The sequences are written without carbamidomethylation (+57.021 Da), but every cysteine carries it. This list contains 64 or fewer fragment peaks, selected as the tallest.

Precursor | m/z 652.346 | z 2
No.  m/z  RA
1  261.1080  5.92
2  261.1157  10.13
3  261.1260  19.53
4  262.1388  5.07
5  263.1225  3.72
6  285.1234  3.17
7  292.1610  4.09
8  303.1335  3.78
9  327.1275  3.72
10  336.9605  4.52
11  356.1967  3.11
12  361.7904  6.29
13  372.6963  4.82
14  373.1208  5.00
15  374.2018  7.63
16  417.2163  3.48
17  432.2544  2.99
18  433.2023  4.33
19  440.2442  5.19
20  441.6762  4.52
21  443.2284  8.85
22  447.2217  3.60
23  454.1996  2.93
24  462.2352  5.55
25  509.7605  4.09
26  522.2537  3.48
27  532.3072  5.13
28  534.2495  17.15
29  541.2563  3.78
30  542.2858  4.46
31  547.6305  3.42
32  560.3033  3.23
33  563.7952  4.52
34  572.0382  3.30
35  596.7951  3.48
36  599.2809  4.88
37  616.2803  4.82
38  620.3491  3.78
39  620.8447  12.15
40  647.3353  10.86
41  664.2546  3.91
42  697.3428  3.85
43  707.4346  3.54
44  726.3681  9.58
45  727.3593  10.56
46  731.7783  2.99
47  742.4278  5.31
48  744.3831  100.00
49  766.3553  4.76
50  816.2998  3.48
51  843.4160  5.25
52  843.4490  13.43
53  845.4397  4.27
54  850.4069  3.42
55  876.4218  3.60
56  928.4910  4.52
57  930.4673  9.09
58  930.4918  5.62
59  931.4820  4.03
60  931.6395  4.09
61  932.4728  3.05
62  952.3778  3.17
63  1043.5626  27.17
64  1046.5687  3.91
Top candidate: LM(ox)LSVPLTNDGK (prob. 0.99)
PTMs: oxidation on M2 | Elemental formula: C56H98N14O19S | Calculated mass: 1302.6853 Da | Backbone bonds with an ion: 7 of 11 | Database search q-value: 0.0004 | From protein: DCC-interacting protein 13-beta (Appl2, B4F779) | Measured neutral mass: 1302.677 Da | Residues whose order the peaks leave open: L1-M2, N9-K12
Identified fragments: 744.38 = y7, 1043.56 = y10, 261.13 = b2, 534.25 = y5, 843.45 = y8, 647.34 = y6, 727.36 = y7-17, 726.37 = y7-18, 443.23 = b4-18, 930.49 = y9, 372.70 = y7(2+), 433.20 = y4, 541.26 = PLTND internal, 620.35 = prec-64(2+), 447.22 = M(ox)LSV internal, 560.30 = b5, 356.20 = b3-18

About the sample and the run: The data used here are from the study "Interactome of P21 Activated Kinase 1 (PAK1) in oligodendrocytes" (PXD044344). Species: Rattus norvegicus. The enzyme used for digestion was trypsin. Instrument = timsTOF Pro.